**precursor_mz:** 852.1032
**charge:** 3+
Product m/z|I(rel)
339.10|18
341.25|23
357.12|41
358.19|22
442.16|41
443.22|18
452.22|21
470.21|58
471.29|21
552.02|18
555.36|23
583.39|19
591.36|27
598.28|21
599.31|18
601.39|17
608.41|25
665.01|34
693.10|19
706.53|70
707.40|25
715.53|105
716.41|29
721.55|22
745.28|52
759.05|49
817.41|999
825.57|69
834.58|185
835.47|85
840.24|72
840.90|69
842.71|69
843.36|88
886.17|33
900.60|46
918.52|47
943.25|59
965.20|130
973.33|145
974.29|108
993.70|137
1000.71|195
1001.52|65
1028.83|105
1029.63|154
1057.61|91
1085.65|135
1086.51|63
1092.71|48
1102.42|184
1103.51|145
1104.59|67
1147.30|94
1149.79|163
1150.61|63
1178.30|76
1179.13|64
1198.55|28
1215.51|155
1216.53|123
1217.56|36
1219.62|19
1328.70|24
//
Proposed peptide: [Carbamidomethyl]-AQNAIAGEGMGISHELITLEISSR [very low, 25%] / AQNAIAGEGMGISHE[Carbamidomethyl]LITLEISSR [very low, 15%] / AQNAIAGEGMGISH[Carbamidomethyl]ELITLEISSR [very low, 15%] / AQNAIAGE[Carbamidomethyl]GMGISHELITLEISSR [very low, 5%] / anything else [low, 40%]
Same sequence; the site is what is uncertain.
Neutral mass: 2553.288 Da
Matched peaks for the first candidate:
y5 591.36
y8 918.52
y15(2+) 843.36
y18(2+) 965.20
y19(2+) 1000.71
y21(2+) 1092.71
y22(2+) 1149.79
b4 442.16
b5 555.36
b22(2+) 1147.30
y8-18 900.60
y15-18(2+) 834.58
b6-18 608.41

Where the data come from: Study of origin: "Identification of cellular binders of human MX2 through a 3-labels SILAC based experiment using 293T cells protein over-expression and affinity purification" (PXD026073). This sample is of Homo sapiens origin. Sample details: strain: 293T; material: cell lysate; extract: streptavidin affinity purification. The digestion used trypsin. Measurements were performed with LTQ Orbitrap Velos as the instrument. Fragment m/z values are accurate only to about 0.5.